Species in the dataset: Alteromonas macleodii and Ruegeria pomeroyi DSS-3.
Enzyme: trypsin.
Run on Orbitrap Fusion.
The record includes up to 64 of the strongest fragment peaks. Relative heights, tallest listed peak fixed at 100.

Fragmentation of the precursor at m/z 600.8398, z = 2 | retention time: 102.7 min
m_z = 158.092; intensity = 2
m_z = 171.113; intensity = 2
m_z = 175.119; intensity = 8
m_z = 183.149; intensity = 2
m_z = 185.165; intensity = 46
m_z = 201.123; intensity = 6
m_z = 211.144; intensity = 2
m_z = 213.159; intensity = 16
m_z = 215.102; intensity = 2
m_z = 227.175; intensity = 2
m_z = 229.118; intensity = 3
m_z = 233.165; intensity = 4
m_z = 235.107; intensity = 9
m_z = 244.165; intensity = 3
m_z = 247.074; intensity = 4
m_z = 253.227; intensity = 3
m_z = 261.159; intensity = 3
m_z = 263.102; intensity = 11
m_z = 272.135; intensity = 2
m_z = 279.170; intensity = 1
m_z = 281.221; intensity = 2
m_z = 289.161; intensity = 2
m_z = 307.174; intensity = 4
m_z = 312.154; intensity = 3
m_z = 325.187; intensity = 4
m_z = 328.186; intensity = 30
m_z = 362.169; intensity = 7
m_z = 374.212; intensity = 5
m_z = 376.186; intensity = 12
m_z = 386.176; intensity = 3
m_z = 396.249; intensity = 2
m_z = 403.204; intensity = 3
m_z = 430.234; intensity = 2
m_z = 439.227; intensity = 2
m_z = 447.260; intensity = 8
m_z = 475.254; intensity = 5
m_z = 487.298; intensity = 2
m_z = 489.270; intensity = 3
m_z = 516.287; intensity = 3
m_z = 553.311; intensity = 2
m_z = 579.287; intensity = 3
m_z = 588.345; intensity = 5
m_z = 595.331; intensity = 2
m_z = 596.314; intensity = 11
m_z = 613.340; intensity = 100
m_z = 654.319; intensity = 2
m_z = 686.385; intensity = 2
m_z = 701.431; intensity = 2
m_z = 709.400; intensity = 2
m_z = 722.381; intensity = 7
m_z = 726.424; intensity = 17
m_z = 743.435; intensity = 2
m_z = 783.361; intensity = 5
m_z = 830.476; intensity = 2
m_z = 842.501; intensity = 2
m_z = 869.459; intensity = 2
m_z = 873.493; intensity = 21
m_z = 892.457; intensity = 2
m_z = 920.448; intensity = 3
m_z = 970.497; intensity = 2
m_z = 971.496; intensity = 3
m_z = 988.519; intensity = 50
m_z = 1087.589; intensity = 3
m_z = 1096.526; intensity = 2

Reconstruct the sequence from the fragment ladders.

Precursor (2+) at m/z 600.8398: neutral mass 1199.665 Da.

Reading the y ions from the C-terminus, with water plus a proton (19.018) as the start:
y1 175.119: +156.101 = R
y2 289.161: +114.042 = N
y3 403.204: +114.043 = N
y4 516.287: +113.083 = L/I
y5 613.340: +97.053 = P
y6 726.424: +113.084 = L/I
y7 873.493: +147.069 = F
y8 988.519: +115.026 = D
y9 1087.589: +99.070 = V
Step from the final y ion to the whole peptide (MH+): 113.08 = L/I

b fragments, read from the N-terminus, starting with one proton (1.007):
b2 213.159: +212.152 = possibly L/I + V
b3 328.186: +115.027 = D
b4 475.254: +147.068 = F

Calculated mass 1199.666 Da; matched peptide LVDFLPLNNR. Caveat: nothing in these steps tells L from I.

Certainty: 99%
Fragment assignments: 158.092 y1-NH3, 175.119 y1, 183.149 LP-CO internal, 185.165 a2, 211.144 LP internal, 213.159 b2, 215.102 VD internal, 233.165 FL-CO internal, 235.107 DF-CO internal, 261.159 FL internal, 263.102 DF internal, 272.135 y2-NH3, 289.161 y2, 307.174 y5^2, 325.187 PLN internal, 328.186 b3, 362.169 VDF internal, 376.186 DFL internal, 386.176 y3-NH3, 403.204 y3, 439.227 PLNN internal, 447.260 a4, 475.254 b4, 516.287 y4, 596.314 y5-NH3, 613.340 y5, 709.400 y6-NH3, 726.424 y6, 873.493 y7, 971.496 y8-NH3, 988.519 y8, 1087.589 y9